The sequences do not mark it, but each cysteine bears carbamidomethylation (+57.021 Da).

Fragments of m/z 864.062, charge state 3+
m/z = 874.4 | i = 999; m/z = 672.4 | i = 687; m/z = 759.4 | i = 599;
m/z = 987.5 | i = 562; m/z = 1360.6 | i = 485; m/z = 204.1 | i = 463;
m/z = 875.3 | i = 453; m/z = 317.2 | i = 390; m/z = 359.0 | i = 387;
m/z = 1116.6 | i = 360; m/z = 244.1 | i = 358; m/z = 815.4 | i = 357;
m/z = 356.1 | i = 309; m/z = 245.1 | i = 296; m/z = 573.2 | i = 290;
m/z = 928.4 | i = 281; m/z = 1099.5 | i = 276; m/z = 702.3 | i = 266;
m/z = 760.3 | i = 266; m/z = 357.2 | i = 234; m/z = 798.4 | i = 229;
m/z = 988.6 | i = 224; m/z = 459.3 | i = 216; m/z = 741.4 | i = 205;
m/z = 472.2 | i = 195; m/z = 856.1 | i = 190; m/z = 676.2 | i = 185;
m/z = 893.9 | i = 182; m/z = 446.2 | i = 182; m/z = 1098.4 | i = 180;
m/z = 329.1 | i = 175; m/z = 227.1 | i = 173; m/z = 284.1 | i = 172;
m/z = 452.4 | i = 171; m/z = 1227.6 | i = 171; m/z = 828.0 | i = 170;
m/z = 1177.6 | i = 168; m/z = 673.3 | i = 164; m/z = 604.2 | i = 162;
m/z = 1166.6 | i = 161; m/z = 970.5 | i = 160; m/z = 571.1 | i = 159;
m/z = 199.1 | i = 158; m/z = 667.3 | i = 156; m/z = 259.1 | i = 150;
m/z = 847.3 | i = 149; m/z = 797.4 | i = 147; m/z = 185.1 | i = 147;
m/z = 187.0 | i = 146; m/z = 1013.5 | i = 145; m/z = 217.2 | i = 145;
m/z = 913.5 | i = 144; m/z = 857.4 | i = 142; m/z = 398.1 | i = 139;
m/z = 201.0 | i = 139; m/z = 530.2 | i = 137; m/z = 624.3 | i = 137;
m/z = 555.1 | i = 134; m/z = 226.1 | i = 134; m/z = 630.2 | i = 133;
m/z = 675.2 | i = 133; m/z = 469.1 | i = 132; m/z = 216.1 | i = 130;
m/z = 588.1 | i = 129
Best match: NEDLTELLNGMDEELDSPEELGK
Estimated probability: 0.99
PTMs: none; Calculated mass: 2589.1640 Da; Explained intensity: 60%; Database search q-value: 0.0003; Species: Homo sapiens
Ions assigned:
m/z = 874.4 | i = 999 | ion = y8; m/z = 672.4 | i = 687 | ion = y6; m/z = 759.4 | i = 599 | ion = y7;
m/z = 987.5 | i = 562 | ion = y9; m/z = 1360.6 | i = 485 | ion = y12; m/z = 204.1 | i = 463 | ion = y2;
m/z = 875.3 | i = 453 | ion = y8 13C; m/z = 317.2 | i = 390 | ion = y3; m/z = 359.0 | i = 387 | ion = b3;
m/z = 1116.6 | i = 360 | ion = y10 or y20^2; m/z = 244.1 | i = 358 | ion = b2; m/z = 815.4 | i = 357 | ion = b7;
m/z = 356.1 | i = 309 | ion = unassigned; m/z = 245.1 | i = 296 | ion = unassigned; m/z = 573.2 | i = 290 | ion = b5;
m/z = 928.4 | i = 281 | ion = b8; m/z = 1099.5 | i = 276 | ion = b10; m/z = 702.3 | i = 266 | ion = b6;
m/z = 760.3 | i = 266 | ion = y7 13C; m/z = 357.2 | i = 234 | ion = unassigned; m/z = 798.4 | i = 229 | ion = b7-NH3;
m/z = 988.6 | i = 224 | ion = y9 13C; m/z = 459.3 | i = 216 | ion = unassigned; m/z = 741.4 | i = 205 | ion = y7-H2O;
m/z = 472.2 | i = 195 | ion = b4; m/z = 856.1 | i = 190 | ion = unassigned; m/z = 676.2 | i = 185 | ion = unassigned;
m/z = 893.9 | i = 182 | ion = unassigned; m/z = 446.2 | i = 182 | ion = y4; m/z = 1098.4 | i = 180 | ion = unassigned;
m/z = 329.1 | i = 175 | ion = unassigned; m/z = 227.1 | i = 173 | ion = b2-NH3; m/z = 284.1 | i = 172 | ion = unassigned;
m/z = 452.4 | i = 171 | ion = unassigned; m/z = 1227.6 | i = 171 | ion = y11-H2O; m/z = 828.0 | i = 170 | ion = unassigned;
m/z = 1177.6 | i = 168 | ion = unassigned; m/z = 673.3 | i = 164 | ion = unassigned; m/z = 604.2 | i = 162 | ion = unassigned;
m/z = 1166.6 | i = 161 | ion = unassigned; m/z = 970.5 | i = 160 | ion = unassigned; m/z = 571.1 | i = 159 | ion = unassigned;
m/z = 199.1 | i = 158 | ion = unassigned; m/z = 667.3 | i = 156 | ion = unassigned; m/z = 259.1 | i = 150 | ion = unassigned;
m/z = 847.3 | i = 149 | ion = unassigned; m/z = 797.4 | i = 147 | ion = b7-H2O; m/z = 185.1 | i = 147 | ion = unassigned;
m/z = 187.0 | i = 146 | ion = unassigned; m/z = 1013.5 | i = 145 | ion = unassigned; m/z = 217.2 | i = 145 | ion = unassigned;
m/z = 913.5 | i = 144 | ion = unassigned; m/z = 857.4 | i = 142 | ion = unassigned; m/z = 398.1 | i = 139 | ion = unassigned;
m/z = 201.0 | i = 139 | ion = unassigned; m/z = 530.2 | i = 137 | ion = unassigned; m/z = 624.3 | i = 137 | ion = unassigned;
m/z = 555.1 | i = 134 | ion = unassigned; m/z = 226.1 | i = 134 | ion = b2-H2O; m/z = 630.2 | i = 133 | ion = unassigned;
m/z = 675.2 | i = 133 | ion = unassigned; m/z = 469.1 | i = 132 | ion = unassigned; m/z = 216.1 | i = 130 | ion = a2;
m/z = 588.1 | i = 129 | ion = unassigned

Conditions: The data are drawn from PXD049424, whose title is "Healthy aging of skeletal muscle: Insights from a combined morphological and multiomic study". Sampled organism(s): Homo sapiens. Experimental condition: material: skeletal muscle biopsy; clinical group: healthy (no neuromuscular disorder); extract: whole tissue protein lysate, tryptic digest. The digest was prepared with trypsin. Which instrument and fragmentation? Orbitrap Fusion Lumos and HCD. Expect fragment mass errors of up to 0.5 m/z.